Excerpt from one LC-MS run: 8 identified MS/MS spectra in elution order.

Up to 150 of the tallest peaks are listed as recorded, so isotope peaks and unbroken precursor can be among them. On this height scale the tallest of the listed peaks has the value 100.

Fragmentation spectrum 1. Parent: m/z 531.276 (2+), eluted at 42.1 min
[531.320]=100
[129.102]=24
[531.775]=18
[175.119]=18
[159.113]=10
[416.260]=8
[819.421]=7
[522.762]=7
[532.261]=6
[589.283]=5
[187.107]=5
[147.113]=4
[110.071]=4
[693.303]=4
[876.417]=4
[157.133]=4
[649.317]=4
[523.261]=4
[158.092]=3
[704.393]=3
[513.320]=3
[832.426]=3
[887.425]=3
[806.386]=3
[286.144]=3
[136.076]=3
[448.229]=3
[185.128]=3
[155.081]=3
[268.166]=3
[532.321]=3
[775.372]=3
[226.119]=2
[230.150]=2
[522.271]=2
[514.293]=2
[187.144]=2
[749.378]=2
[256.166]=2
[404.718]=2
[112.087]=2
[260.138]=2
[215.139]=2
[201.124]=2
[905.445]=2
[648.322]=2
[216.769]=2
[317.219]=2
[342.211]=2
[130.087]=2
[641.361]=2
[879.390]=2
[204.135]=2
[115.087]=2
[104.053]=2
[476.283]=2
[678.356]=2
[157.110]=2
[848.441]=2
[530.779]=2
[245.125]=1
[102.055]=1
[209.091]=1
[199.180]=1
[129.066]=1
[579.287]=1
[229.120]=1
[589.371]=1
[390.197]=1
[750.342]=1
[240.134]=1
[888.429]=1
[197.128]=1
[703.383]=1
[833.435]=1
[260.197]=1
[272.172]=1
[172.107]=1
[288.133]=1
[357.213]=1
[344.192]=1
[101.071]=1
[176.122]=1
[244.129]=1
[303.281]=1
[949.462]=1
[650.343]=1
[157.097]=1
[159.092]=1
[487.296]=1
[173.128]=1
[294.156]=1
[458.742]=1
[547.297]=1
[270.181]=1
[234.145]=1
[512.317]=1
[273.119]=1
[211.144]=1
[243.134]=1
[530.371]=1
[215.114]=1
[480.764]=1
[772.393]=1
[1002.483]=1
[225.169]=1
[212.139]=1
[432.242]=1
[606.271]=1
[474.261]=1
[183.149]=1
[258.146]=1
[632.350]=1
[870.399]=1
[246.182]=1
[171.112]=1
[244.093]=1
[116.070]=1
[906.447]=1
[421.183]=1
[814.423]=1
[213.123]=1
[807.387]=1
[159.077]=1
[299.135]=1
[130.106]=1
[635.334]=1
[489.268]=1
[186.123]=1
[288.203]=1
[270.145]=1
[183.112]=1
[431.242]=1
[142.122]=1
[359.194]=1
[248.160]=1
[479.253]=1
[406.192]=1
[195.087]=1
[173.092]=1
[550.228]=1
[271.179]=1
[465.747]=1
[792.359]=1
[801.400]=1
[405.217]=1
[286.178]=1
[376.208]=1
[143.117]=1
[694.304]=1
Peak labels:
mz,ion
175.119,y1+
522.762,precursor-NH3++
523.261,precursor-NH3++ 13C
158.092,y1-NH3+
887.425,b7+
522.271,precursor-H2O++
112.087,imm R-NH3
905.445,y7+
641.361,b5+
104.053,imm M
102.055,imm E
888.429,b7+ 13C
176.122,y1+ 13C
512.317,b4+
273.119,y2-NH3+
772.393,b6+
870.399,b7-NH3+
906.447,y7+ 13C
421.183,y3+
550.228,y4+
792.359,y6+
Rank 1: RIIEEMDR 99%
Molecular formula: C43H76N14O15S; From protein: Glutamate receptor 3 (GRIA3, P42263)

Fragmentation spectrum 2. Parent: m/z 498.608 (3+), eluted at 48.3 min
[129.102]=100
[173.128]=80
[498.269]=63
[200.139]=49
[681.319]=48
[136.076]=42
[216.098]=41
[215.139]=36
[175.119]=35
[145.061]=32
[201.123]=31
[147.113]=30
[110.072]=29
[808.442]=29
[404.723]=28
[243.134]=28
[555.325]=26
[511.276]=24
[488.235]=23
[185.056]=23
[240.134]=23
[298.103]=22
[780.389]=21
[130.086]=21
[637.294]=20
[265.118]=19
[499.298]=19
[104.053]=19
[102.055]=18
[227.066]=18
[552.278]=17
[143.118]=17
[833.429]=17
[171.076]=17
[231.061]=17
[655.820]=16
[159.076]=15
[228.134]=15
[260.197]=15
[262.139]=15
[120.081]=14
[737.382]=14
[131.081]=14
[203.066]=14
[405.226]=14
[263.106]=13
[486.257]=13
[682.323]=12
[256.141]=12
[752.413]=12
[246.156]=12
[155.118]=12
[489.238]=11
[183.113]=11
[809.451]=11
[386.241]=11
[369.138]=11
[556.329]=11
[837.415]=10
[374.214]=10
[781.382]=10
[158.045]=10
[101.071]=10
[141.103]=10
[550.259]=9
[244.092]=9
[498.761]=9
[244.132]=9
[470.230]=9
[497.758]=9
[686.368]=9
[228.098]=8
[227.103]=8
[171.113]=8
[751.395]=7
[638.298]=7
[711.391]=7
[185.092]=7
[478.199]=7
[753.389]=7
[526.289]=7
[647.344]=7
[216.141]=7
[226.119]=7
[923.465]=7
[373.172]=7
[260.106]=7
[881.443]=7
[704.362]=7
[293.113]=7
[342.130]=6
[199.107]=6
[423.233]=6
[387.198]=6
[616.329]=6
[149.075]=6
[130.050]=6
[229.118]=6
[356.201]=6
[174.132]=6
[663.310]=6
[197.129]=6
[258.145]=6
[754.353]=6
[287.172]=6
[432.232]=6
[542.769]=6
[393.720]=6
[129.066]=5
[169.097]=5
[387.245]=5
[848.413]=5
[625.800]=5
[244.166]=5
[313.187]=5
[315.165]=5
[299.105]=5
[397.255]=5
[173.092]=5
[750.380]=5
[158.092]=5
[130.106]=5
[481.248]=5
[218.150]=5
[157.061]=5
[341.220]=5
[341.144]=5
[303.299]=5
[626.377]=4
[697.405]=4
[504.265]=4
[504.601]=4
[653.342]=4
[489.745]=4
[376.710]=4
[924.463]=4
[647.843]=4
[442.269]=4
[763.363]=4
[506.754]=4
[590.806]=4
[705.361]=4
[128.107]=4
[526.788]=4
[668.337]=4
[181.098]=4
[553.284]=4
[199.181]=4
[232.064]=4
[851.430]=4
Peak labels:
mz,ion
173.128,a2+
175.119,y1+
201.123,b2+
110.072,imm H
808.442,y7+
404.723,y7++
511.276,y4+
102.055,imm E
405.226,y7++ 13C
486.257,LEKD internal
256.141,y4++
246.156,y2+
183.113,b2-H2O+
809.451,y7+ 13C
374.214,y3+
101.071,imm Q
686.368,b6+
711.391,y6+
526.289,y9++
647.344,y11++
923.465,y8+
373.172,EKD internal
616.329,b11-NH3++
356.201,y6++
174.132,a2+ 13C
158.092,y1-NH3+
924.463,y8+ 13C
647.843,y11++ 13C
590.806,y10++
526.788,y9++ 13C
Rank 1: SILEKDPSIHQAR 99%
Molecular formula: C64H108N20O21; From protein: Tetratricopeptide repeat protein 1 (TTC1, Q99614)

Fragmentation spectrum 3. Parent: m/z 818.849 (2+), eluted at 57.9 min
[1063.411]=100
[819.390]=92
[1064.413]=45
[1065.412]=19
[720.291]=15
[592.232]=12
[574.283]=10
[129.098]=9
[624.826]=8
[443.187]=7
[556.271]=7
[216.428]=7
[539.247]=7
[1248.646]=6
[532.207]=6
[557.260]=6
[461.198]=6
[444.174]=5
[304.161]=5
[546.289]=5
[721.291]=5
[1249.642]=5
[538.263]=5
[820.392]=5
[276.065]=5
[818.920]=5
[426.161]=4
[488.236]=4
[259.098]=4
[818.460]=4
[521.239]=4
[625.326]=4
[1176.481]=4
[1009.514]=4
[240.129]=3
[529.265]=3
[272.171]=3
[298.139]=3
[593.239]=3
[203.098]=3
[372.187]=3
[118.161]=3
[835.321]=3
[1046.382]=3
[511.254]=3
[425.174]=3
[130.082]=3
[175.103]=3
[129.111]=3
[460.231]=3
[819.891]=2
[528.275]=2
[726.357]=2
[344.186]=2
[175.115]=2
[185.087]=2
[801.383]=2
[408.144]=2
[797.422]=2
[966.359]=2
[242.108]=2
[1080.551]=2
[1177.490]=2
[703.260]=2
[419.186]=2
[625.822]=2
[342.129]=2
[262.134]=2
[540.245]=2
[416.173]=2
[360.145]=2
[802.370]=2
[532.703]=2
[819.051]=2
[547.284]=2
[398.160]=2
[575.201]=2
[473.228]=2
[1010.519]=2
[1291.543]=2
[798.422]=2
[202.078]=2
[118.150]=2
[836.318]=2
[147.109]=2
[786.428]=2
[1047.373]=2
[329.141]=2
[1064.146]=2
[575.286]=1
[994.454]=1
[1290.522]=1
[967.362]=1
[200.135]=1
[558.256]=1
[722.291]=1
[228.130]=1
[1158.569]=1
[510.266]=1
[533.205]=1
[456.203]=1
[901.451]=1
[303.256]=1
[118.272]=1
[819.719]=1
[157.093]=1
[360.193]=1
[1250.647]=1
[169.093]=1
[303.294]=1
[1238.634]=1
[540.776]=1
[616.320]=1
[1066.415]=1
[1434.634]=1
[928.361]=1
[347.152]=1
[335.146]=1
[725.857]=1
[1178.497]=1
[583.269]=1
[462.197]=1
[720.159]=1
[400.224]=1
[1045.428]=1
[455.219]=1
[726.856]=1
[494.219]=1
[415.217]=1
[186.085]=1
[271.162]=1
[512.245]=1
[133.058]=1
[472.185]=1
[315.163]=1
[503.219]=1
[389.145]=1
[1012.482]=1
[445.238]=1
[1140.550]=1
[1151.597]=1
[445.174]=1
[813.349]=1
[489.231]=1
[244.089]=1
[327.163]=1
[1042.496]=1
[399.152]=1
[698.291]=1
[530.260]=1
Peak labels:
mz,ion
1063.411,y8+
1064.413,y8+ 13C
1065.412,y8+ 13C2
720.291,y5+
592.232,y4+
574.283,b6+
443.187,b5-H2O+
556.271,b6-H2O+
532.207,y8++
557.260,b6-NH3+
461.198,b5+
444.174,b5-NH3+
546.289,a6+
721.291,y5+ 13C
1176.481,y9+
593.239,y4+ 13C
372.187,GSNI internal
835.321,y6+
1046.382,y8-NH3+
175.115,y1+
966.359,y7+
242.108,b3-H2O+
1177.490,y9+ 13C
703.260,y5-NH3+
802.370,b8+
575.201,y4-NH3+
836.318,y6+ 13C
329.141,b4-H2O+
575.286,b6+ 13C
1290.522,y10+
967.362,y7+ 13C
722.291,y5+ 13C2
1066.415,y8+ 13C3
347.152,b4+
335.146,y2+
1178.497,y9+ 13C2
462.197,b5+ 13C
472.185,PMDQ internal
315.163,SNI internal
445.174,b5-NH3+ 13C
Rank 1: TTGSNIPMDQPC(cam)C(cam)R 99%
Molecular formula: C63H105N21O24S3; From protein: Endophilin-A3 (SH3GL3, Q99963)

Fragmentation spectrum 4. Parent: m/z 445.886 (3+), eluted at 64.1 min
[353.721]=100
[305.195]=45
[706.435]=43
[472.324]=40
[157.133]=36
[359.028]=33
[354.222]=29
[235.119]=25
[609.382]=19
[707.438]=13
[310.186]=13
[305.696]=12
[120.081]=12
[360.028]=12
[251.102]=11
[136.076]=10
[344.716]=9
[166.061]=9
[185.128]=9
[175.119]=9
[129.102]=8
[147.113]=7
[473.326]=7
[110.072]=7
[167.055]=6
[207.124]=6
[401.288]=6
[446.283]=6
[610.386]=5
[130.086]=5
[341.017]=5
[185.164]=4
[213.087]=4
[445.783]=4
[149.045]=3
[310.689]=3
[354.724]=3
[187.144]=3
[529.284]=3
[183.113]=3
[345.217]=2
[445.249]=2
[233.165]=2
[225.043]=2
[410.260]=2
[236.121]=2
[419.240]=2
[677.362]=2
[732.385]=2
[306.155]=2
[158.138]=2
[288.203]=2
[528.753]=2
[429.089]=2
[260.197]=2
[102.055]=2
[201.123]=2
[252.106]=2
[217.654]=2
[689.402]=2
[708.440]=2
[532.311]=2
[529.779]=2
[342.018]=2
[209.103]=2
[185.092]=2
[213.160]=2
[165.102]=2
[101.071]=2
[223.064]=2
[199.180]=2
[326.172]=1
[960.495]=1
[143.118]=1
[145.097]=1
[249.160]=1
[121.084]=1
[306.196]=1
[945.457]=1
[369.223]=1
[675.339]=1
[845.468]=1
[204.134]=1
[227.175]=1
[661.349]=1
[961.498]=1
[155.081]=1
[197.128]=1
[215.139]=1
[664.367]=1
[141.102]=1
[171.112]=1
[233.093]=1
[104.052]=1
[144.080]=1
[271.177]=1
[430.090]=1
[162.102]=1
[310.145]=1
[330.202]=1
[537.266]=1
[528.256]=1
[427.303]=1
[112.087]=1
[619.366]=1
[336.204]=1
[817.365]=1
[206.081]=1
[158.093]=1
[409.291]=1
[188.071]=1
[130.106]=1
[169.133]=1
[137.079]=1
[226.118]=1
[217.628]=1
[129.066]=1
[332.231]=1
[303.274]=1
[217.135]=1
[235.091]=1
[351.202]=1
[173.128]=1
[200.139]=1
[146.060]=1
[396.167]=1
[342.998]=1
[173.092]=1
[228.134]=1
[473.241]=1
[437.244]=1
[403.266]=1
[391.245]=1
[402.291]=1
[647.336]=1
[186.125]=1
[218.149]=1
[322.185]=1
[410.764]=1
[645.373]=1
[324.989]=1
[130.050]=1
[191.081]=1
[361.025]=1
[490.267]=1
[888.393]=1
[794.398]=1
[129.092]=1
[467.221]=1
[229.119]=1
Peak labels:
mz,ion
251.102,a2+
136.076,imm Y
129.102,y1-H2O+
147.113,y1+
130.086,y1-NH3+
529.284,y10++
732.385,y7+
102.055,imm E
252.106,a2+ 13C
532.311,y5+
960.495,y9+
845.468,y8+
661.349,y6+
961.498,y9+ 13C
130.106,y1-H2O+ 13C
137.079,imm Y 13C
332.231,y3+
403.266,y4+
Rank 1: DYPDLAEEAGKK 90%
Molecular formula: C58H90N14O22; From protein: Sterol carrier protein 2 (SCP2, P22307)

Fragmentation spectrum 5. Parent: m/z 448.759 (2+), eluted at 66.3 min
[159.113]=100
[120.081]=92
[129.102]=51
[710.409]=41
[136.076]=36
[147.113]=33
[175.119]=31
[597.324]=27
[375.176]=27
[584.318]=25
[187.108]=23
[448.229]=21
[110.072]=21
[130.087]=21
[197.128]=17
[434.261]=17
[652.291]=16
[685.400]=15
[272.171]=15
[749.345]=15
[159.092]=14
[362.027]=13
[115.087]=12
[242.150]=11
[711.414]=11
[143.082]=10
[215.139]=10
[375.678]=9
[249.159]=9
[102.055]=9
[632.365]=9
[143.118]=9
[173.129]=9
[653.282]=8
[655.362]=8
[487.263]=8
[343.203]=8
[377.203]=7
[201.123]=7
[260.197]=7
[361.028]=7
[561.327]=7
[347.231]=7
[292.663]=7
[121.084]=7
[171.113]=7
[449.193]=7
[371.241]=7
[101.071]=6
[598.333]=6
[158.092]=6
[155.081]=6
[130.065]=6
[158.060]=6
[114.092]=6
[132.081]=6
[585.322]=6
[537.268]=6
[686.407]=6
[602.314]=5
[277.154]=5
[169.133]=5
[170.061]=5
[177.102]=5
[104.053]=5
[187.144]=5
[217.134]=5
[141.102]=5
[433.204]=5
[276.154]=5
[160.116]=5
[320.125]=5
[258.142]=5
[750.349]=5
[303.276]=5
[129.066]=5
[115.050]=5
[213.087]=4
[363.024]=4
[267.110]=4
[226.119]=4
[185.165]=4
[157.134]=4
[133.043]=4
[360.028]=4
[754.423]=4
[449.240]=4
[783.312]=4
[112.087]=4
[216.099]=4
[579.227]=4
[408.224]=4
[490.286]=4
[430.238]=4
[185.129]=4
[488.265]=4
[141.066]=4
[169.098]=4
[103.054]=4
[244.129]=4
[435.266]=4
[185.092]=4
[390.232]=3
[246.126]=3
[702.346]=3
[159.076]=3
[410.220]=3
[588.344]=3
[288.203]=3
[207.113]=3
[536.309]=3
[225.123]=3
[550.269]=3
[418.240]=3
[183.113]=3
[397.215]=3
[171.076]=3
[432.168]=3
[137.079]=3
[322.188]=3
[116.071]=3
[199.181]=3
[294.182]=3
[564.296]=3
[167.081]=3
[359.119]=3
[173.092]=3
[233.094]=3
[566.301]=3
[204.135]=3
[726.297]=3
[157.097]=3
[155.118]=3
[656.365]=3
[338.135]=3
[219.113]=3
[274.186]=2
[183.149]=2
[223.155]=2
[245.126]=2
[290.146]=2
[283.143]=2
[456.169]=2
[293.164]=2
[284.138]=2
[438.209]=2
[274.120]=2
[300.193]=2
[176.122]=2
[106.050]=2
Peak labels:
mz,ion
159.113,a2+
129.102,y1-H2O+
710.409,y6+
136.076,imm Y
147.113,y1+
597.324,y5+
187.108,b2+
130.087,y1-NH3+
434.261,y4+
711.414,y6+ 13C
260.197,y2+
347.231,y3+
598.333,y5+ 13C
160.116,a2+ 13C
320.125,YSS-H2O internal
169.098,b2-H2O+
435.266,y4+ 13C
137.079,imm Y 13C
338.135,YSS internal
300.193,b3+
Rank 1: SVIYSSLK 99%
Molecular formula: C41H69N9O13

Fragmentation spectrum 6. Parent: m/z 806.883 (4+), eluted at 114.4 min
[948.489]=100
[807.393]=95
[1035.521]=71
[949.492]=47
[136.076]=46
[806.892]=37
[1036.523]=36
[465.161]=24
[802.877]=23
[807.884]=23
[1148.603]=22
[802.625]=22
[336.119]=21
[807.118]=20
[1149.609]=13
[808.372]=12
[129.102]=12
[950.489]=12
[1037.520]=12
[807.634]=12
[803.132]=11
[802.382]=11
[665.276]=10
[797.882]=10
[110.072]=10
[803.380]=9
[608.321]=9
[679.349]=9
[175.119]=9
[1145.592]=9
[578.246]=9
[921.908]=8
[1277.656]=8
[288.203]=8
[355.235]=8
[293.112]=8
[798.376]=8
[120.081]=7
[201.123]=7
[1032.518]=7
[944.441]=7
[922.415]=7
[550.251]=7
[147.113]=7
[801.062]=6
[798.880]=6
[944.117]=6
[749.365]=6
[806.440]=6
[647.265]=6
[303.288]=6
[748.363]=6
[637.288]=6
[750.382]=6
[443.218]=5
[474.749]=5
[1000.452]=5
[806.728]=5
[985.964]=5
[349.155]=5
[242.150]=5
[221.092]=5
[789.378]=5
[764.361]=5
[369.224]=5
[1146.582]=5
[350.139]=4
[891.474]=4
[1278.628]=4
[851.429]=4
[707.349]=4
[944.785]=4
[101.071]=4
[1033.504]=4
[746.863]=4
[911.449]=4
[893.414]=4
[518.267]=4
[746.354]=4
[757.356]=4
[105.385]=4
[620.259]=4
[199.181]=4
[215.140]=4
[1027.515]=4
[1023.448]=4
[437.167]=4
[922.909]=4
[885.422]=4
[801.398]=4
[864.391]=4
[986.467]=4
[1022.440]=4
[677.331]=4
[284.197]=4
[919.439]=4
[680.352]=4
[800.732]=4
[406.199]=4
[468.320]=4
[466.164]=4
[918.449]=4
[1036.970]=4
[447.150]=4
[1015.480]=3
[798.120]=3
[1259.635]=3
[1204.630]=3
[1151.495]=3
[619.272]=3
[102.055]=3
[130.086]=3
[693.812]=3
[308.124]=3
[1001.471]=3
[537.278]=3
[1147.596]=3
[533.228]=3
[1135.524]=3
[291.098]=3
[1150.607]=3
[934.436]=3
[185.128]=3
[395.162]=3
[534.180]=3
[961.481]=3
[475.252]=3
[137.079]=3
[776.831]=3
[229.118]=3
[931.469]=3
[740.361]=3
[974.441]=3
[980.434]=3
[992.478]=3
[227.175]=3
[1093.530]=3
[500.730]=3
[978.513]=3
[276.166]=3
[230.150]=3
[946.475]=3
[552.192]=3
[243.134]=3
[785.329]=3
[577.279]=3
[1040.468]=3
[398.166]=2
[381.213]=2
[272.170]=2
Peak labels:
mz,ion
802.877,precursor-NH3++++ 13C
802.625,precursor-NH3++++
803.132,precursor-NH3++++ 13C2
802.382,precursor-H2O++++
110.072,imm H
803.380,precursor-NH3++++ 13C3
175.119,y1+
921.908,y16++
288.203,y2+
922.415,y16++ 13C
944.117,y25+++
749.365,b14++
748.363,y6+
443.218,y7++
1000.452,y8+
985.964,y17++
764.361,y13++
893.414,b9-H2O+
1023.448,b10-NH3+
922.909,y16++ 13C2
885.422,y7+
864.391,y15++
986.467,y17++ 13C
1022.440,b10-H2O+
677.331,y5+
102.055,a1+
1135.524,b11-H2O+
395.162,b4+
740.361,b14-H2O++
500.730,y8++
577.279,b11++
1040.468,b10+
Rank 1: EAGHGTTKEEITKDAEGLDEIDHAEMELR 90%
Molecular formula: C133H214N38O53S; From protein: Plasma membrane calcium-transporting ATPase 4 (ATP2B4, P23634)

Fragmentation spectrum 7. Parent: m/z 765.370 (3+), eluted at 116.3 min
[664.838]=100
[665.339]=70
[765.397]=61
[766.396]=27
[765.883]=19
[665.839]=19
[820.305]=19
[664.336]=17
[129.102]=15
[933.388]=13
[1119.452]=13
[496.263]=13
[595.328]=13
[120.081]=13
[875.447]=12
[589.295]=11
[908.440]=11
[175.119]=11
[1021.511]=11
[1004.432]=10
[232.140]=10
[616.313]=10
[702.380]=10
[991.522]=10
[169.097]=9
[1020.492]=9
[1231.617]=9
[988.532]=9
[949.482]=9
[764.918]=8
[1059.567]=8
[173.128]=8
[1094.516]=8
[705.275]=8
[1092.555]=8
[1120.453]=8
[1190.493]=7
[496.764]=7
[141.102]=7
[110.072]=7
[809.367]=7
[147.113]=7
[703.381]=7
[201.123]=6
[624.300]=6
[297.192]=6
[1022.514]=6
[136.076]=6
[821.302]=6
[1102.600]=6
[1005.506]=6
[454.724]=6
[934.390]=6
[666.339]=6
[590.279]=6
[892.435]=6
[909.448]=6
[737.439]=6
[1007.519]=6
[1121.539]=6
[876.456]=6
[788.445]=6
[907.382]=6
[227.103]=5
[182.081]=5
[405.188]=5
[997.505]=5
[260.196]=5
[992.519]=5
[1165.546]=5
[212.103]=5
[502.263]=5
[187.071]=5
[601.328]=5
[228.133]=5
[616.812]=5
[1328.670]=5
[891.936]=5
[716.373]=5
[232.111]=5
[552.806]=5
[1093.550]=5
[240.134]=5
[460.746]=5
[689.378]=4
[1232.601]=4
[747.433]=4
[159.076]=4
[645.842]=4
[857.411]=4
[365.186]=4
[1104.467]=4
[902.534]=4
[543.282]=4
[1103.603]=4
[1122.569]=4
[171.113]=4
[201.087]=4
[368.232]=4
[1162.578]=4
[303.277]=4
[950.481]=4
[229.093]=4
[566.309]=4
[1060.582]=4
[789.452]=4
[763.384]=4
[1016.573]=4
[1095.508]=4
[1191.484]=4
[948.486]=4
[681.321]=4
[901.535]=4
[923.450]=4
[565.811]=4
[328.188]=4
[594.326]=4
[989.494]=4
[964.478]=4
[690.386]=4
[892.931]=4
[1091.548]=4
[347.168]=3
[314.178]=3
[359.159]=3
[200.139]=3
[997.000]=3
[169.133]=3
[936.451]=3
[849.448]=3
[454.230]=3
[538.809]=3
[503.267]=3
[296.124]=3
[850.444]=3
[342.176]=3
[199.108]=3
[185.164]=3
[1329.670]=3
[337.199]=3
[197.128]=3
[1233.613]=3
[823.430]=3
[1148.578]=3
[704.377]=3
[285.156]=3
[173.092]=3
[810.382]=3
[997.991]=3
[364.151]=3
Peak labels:
mz,ion
820.305,y7+
933.388,y8+
1119.452,y10+
496.263,b11++
908.440,b19-NH3++
175.119,y1+
1004.432,y9+
232.140,y2+
991.522,b11+
169.097,b2+
705.275,y6+
1120.453,y10+ 13C
1190.493,y11+
496.764,b11++ 13C
141.102,a2+
297.192,PAK internal
821.302,y7+ 13C
934.390,y8+ 13C
992.519,b11+ 13C
552.806,b12++
240.134,b3+
645.842,b14++
368.232,b4+
347.168,y3+
Rank 1: APAKPPGSGLDLADALDDQDDGR 99%
Molecular formula: C95H152N28O38; From protein: CD99 antigen-like protein 2 (CD99L2, Q8TCZ2)
Likely also present: VAGHPNIVINNAAGNFISPTER, 3+, precursor 764.40. Ions: b2+ 171.113, b3+ 228.133, y4+ 502.263, y5+ 589.295, b7+ 689.378, y6+ 702.380, b8+ 788.445, y7+ 849.448, y10+ 1091.548, y11+ 1162.578

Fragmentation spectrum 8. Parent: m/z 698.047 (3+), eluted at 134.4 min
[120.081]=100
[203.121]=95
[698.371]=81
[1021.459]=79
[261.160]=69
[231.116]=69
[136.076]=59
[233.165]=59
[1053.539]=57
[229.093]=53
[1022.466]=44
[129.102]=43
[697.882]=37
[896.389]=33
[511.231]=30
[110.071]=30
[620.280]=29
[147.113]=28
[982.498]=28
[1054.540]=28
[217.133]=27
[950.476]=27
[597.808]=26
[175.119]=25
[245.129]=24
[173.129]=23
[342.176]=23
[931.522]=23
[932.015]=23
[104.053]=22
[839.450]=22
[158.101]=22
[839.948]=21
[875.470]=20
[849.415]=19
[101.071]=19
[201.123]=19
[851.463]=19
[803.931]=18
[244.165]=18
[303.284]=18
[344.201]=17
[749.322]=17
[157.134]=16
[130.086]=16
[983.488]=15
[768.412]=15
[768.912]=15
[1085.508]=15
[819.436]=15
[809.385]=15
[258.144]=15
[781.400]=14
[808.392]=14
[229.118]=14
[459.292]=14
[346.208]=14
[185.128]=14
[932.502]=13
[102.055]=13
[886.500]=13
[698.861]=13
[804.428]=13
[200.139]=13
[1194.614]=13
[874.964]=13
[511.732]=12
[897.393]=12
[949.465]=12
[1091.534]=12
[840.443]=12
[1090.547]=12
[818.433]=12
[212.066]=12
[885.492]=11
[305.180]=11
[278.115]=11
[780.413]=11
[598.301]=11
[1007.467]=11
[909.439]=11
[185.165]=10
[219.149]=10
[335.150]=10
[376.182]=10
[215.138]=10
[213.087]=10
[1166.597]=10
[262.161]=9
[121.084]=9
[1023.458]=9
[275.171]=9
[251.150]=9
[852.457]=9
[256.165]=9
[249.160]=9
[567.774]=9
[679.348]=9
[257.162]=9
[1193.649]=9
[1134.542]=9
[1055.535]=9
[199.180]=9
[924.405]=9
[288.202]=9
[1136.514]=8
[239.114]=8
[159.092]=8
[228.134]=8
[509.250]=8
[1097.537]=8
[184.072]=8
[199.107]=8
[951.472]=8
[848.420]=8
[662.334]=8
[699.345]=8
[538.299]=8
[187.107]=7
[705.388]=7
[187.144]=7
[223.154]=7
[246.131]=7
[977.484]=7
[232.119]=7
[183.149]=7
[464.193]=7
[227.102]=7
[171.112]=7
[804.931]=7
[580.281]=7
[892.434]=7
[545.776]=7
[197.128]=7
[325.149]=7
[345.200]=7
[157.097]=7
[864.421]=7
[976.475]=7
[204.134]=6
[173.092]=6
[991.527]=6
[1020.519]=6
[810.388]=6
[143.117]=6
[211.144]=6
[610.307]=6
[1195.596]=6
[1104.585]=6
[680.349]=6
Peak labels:
mz,ion
203.121,a2+
231.116,b2+
129.102,y1-H2O+
110.071,imm H
147.113,y1+
931.522,y18++
104.053,imm M
839.450,y16++
839.948,y16++ 13C
875.470,y17++ 13C
101.071,imm Q
803.931,y15++
344.201,b3+
130.086,y1-NH3+
768.412,y14++
768.912,y14++ 13C
258.144,y2-NH3+
459.292,y4+
346.208,y3+
102.055,imm E
804.428,y15++ 13C
874.964,y17++
840.443,y16++ 13C2
275.171,y2+
256.165,LAA internal
257.162,y2-H2O+
1193.649,y10+
232.119,b2+ 13C
804.931,y15++ 13C2
Rank 1: MVLAAAGGVEHQQLLDLAQK 99%
Molecular formula: C91H154N26O28S; From protein: Cytochrome b-c1 complex subunit 1, mitochondrial (UQCRC1, P31930)
Likely also present: THNLNVEYNIFEGVEC(cam)R, 3+, precursor 698.66. Ions: y1+ 175.119, b2+ 239.114, y2+ 335.150, y3+ 464.193, b5+ 580.281, y5+ 620.280, b6+ 679.348, y6+ 749.322, b7+ 808.392, y7+ 896.389, b9+ 1085.508

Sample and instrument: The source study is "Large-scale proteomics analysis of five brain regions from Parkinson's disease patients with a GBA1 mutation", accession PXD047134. The sample was prepared from Homo sapiens. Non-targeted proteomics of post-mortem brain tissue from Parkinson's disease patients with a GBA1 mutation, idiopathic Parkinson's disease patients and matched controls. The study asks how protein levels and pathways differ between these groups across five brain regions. Conditions of this sample: material: brain tissue; clinical group: idiopathic Parkinson's disease. Cleavage enzyme: trypsin. Note that the data were acquired on Q Exactive HF with HCD fragmentation.